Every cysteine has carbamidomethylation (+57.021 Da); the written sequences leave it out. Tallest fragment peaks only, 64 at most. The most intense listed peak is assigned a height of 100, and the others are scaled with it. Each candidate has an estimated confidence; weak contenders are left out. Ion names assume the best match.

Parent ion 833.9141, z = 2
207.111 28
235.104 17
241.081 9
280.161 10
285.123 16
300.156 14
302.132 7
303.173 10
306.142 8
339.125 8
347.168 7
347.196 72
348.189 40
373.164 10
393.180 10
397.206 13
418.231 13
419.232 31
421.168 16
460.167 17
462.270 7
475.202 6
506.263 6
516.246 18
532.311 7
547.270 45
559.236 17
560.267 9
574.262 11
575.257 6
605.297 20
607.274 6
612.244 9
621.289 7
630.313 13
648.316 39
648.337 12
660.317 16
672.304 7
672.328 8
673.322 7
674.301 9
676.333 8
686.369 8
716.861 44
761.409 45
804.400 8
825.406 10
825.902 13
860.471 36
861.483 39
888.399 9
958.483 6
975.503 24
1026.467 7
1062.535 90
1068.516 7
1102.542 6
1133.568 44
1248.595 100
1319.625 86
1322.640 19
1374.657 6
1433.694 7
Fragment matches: 347.196 [y3], 418.231 [y4], 547.270 [y5], 648.316 [y6], 761.409 [y7], 860.471 [y8], 975.503 [y9], 1062.535 [y10], 1133.568 [y11], 1248.595 [y12], 1319.625 [y13], 660.317 [y13++], 716.861 [y14++], 235.104 [b2], 348.189 [b3], 419.232 [b4], 605.297 [b6], 630.313 [y6-H2O], 958.483 [y9-NH3], 516.246 [b5-H2O], 888.399 [b9-H2O], 1102.542 [b11-H2O], 207.111 [a2], 825.406 [p-NH3++], 300.156 [internal IAD], 302.132 [internal SDV], 825.902 [p-NH3++ isotope]
ID: AYIADASDVLTEAAEK
Confidence in the match: 0.99
Could also be: nothing close
Elemental formula: C72H115N17O28 | Monoisotopic mass: 1665.8097 Da | Source protein: GspD-like type II secretion system secretin protein (Fjoh_0618, A5FMB4) | Location: 253-268 | Protein's organism: Flavobacterium johnsoniae | Observed mass: 1665.814 Da | Order taken from the database: A1-Y2, A14-K16

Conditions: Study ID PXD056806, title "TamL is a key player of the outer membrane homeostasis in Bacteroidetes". The sample under study is from Flavobacterium johnsoniae. The sample: medium: CYE medium. Enzyme: trypsin. The mass spectrometer was timsTOF Pro.